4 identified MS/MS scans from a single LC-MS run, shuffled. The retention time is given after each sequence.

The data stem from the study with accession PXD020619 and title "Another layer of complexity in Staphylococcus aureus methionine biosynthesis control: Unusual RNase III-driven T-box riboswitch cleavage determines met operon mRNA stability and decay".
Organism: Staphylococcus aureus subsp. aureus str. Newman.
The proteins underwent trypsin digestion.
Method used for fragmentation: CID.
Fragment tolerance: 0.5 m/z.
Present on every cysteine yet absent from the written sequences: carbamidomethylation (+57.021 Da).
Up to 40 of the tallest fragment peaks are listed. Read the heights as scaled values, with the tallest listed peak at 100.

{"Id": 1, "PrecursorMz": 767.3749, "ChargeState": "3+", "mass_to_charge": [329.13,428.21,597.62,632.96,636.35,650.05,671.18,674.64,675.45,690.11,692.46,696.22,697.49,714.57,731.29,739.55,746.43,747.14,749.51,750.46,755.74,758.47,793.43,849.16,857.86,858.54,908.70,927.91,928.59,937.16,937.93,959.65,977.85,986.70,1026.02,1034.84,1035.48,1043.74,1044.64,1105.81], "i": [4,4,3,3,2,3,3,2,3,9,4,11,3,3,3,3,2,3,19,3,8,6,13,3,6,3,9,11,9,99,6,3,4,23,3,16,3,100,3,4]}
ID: TINVGTEGTYAPFSFHDK(+8)DGK(+8)
Confidence: confident, 99%
Next best: -
Peak assignments: 329.13 -> b3, 428.21 -> b4, 597.62 -> y10^2, 632.96 -> y11^2, 690.11 -> y19-H2O^3, 696.22 -> y19^3, 714.57 -> y12^2, 793.43 -> y14^2 or b15^2, 857.86 -> y15^2, 908.70 -> y16^2, 927.91 -> y17-H2O^2, 937.16 -> y17^2, 986.70 -> y18^2, 1034.84 -> y19-H2O^2 or y19-NH3^2, 1043.74 -> y19^2
RT (min): 79.6

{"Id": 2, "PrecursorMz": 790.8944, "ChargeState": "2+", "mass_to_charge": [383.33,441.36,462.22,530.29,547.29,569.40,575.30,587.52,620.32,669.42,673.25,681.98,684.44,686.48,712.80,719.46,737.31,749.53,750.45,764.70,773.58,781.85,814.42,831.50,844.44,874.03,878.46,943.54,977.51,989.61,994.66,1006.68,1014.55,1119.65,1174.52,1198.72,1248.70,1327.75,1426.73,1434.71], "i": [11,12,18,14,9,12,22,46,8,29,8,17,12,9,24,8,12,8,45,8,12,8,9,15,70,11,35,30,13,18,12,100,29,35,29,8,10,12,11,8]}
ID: FANEIQQYGFEVK(+8)
Confidence: confident, 99%
Next best: -
Peak assignments: 383.33 -> y3, 462.22 -> b4, 530.29 -> y4, 547.29 -> a5, 569.40 -> y5-H2O, 575.30 -> b5, 587.52 -> y5, 681.98 -> y11^2, 750.45 -> y6, 781.85 -> parent-H2O^2, 814.42 -> b7-NH3, 831.50 -> b7, 878.46 -> y7, 977.51 -> b8-NH3, 989.61 -> y8-NH3, 994.66 -> b8, 1006.68 -> y8, 1119.65 -> y9, 1198.72 -> b10, 1248.70 -> y10, 1327.75 -> b11, 1426.73 -> b12
RT (min): 91.1

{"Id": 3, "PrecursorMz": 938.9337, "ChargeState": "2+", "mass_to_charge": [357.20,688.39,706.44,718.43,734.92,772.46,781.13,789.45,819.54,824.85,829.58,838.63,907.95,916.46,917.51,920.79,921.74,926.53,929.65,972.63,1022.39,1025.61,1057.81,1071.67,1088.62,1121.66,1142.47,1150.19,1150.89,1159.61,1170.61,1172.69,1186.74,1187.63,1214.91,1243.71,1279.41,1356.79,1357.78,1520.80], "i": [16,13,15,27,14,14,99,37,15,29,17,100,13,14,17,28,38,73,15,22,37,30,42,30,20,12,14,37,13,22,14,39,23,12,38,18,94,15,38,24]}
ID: NNYQNAFVHAFVDGDR(+10)
Confidence: confident, 99%
Next best: -
Peak assignments: 357.20 -> y3, 688.39 -> b6-NH3, 718.43 -> y6, 772.46 -> y7-NH3, 789.45 -> y7, 824.85 -> y14^2, 926.53 -> y8, 1025.61 -> y9, 1088.62 -> b9, 1159.61 -> b10, 1172.69 -> y10, 1243.71 -> y11, 1357.78 -> y12, 1520.80 -> b13
RT (min): 95.1

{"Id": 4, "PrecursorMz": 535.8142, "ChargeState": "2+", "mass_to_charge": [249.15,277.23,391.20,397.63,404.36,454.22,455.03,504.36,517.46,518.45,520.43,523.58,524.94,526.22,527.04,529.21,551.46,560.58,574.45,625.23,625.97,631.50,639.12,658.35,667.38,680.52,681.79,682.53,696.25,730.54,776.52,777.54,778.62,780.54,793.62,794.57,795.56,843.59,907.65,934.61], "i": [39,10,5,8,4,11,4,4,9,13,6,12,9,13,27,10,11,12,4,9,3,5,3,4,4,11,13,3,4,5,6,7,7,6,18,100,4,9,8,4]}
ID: YINEFLK(+8)K(+8)
Confidence: confident, 99%
Next best: -
Peak assignments: 249.15 -> a2, 277.23 -> b2, 391.20 -> b3, 404.36 -> y3, 454.22 -> y7^2, 520.43 -> b4, 527.04 -> parent-H2O^2, 551.46 -> y4, 667.38 -> b5, 680.52 -> y5, 776.52 -> y6-H2O, 777.54 -> y6-NH3, 780.54 -> b6, 794.57 -> y6, 795.56 -> y6+i, 907.65 -> y7
RT (min): 52.2